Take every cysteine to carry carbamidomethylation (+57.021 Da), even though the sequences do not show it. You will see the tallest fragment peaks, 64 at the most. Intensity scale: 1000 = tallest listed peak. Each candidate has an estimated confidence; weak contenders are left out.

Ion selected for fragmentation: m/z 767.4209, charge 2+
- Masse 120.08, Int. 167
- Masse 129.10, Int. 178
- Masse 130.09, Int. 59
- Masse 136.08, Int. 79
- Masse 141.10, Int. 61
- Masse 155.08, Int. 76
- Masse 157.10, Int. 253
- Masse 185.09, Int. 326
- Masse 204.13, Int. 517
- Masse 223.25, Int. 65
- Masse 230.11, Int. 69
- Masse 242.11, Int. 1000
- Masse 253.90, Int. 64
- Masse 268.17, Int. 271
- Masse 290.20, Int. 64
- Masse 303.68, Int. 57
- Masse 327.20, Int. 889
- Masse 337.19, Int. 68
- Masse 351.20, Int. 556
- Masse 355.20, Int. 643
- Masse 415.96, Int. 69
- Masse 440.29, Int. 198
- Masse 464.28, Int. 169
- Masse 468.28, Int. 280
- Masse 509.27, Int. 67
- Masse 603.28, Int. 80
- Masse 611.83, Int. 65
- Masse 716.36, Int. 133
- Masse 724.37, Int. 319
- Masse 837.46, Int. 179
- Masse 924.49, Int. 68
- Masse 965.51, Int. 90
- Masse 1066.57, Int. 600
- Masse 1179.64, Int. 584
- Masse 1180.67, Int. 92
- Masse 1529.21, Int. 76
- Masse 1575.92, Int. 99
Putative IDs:
1. SPGLITQLMEIFGK (0.99)
Elemental formula: C70H116N16O20S; Error: -0.0 ppm; Intensity explained: 88%; Cleavages seen: 10 of 13; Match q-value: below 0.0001; Order not fixed by the main ion series: S1-P2, M9-E10, G13-K14
Peak identities: 120.08 [imm(F)] | 129.10 [y1-H2O+] | 130.09 [y1-NH3+] | 155.08 [PG internal] | 157.10 [a2+] | 185.09 [b2+] | 204.13 [y2+] | 230.11 [TQ internal] | 242.11 [b3+] | 268.17 [PGL internal] | 327.20 [a4+] | 337.19 [b4-H2O+] | 351.20 [y3+] | 355.20 [b4+] | 440.29 [a5+] | 464.28 [y4+] | 468.28 [b5+] | 724.37 [y6+] | 837.46 [y7+] | 924.49 [b9-NH3+] | 965.51 [y8+] | 1066.57 [y9+] | 1179.64 [y10+]

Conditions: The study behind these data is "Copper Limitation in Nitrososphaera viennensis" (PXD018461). The sample was taken from Nitrososphaera viennensis EN76. The sample: strain: EN76; material: cells; treatment: copper limitation (TETA chelator); time: 13 days; extract: TRIzol protein extract. The digesting enzyme was trypsin. The spectra were recorded on Q Exactive Plus. Peaks come from MaxQuant's processed lists, in which most multiply charged fragments are given as 1+.